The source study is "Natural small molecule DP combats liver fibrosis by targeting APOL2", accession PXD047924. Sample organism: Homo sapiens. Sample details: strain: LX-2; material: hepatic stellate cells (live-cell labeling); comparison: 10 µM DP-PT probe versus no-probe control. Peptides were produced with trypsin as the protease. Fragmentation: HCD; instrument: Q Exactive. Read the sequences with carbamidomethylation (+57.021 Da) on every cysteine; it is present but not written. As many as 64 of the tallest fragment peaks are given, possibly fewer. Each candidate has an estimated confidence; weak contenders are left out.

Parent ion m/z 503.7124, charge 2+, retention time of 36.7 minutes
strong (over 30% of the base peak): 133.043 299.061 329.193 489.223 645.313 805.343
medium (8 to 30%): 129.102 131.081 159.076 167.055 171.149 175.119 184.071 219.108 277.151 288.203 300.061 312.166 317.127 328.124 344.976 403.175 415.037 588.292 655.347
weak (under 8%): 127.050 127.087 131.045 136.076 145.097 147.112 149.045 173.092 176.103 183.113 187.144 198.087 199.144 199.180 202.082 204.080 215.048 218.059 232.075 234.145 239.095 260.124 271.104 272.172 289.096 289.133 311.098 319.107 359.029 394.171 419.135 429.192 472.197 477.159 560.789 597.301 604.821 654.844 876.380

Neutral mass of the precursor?
1005.410 Da; that is (m/z − 1.00728) times 2.

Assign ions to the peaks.
y1 at 175.119, y3 at 329.193, y4 at 489.223, y5 at 588.292, y6 at 645.313, y7 at 805.343, y7++ at 403.175, y8 at 876.380, b1 at 131.045, b2 at 202.082, b4 at 419.135, y3-NH3 at 312.166, y4-NH3 at 472.197, b2-H2O at 184.071, internal AC-CO at 204.080, internal CG at 218.059, internal AC at 232.075, internal ACG at 289.096, internal CGV at 317.127, internal CGVC at 477.159, immonium C(cam) at 133.043

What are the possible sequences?
1) [Carbamyl]-SACGVCPGR - 0.90

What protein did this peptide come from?
Large ribosomal subunit protein eL34 (RPL34, P49207), residues 44 to 52.

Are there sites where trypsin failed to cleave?
No missed cleavages.